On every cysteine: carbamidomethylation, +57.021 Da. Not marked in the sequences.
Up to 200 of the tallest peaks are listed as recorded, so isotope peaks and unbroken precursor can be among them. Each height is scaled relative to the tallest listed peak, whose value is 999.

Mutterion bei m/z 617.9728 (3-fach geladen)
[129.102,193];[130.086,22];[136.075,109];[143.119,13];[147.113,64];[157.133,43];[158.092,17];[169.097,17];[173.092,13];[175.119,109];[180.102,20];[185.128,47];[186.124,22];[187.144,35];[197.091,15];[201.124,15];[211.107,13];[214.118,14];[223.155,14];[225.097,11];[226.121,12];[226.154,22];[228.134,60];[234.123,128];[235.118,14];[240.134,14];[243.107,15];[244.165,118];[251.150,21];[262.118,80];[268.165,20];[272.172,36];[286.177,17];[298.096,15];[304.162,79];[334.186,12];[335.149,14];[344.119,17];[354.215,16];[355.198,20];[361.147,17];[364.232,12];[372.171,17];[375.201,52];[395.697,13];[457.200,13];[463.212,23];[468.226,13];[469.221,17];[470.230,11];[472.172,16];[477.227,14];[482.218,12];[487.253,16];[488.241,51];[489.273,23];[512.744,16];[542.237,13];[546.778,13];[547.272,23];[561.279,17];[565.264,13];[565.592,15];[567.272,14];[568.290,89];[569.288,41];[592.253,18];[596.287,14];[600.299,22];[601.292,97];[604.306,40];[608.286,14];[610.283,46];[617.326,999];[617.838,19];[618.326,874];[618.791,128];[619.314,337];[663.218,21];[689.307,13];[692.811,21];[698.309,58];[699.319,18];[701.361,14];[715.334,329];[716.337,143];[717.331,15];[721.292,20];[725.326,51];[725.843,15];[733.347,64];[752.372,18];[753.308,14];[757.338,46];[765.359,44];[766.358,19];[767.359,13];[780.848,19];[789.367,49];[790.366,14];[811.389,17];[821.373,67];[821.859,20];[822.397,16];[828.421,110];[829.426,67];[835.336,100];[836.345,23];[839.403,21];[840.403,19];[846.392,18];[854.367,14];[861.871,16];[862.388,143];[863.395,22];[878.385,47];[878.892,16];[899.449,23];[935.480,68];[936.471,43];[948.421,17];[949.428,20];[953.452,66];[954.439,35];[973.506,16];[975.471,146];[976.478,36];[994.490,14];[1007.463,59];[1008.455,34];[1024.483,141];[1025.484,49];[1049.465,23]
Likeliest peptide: VPHAYPSSNAINNDQPK (99%)
Mods: none; Molecular formula: C80H122N24O27; Intensity explained: 28%; Cleavages seen: 11 of 16; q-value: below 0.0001; Residues the ladder does not order: V1-H3, A4-Y5, P6-S7, D14-Q15
Peaks accounted for: 129.102: y1-H2O, 130.086: y1-NH3, 136.075: imm. Y, 147.113: y1, 226.154: y2-H2O, 244.165: y2, 334.186: b3, 344.119: internal NND, 354.215: y3-H2O, 355.198: y3-NH3, 468.226: b9-H2O++, 469.221: internal PHAY, 470.230: y4-NH3, 477.227: b9++, 487.253: y4, 512.744: b10++, 568.290: b5, 601.292: y5, 698.309: y6-NH3, 699.319: y6-NH3 M+1, 715.334: y6, 716.337: y6 M+1, 752.372: b7, 811.389: y7-NH3, 828.421: y7, 829.426: y7 M+1, 839.403: b8, 840.403: b8 M+1, 899.449: y8, 953.452: b9, 1007.463: b10-NH3, 1024.483: b10, 1025.484: b10 M+1

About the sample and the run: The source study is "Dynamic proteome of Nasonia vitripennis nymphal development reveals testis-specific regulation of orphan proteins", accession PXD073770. Sample species: Nasonia vitripennis. Digest: trypsin. What were the spectra measured on? Q Exactive HF.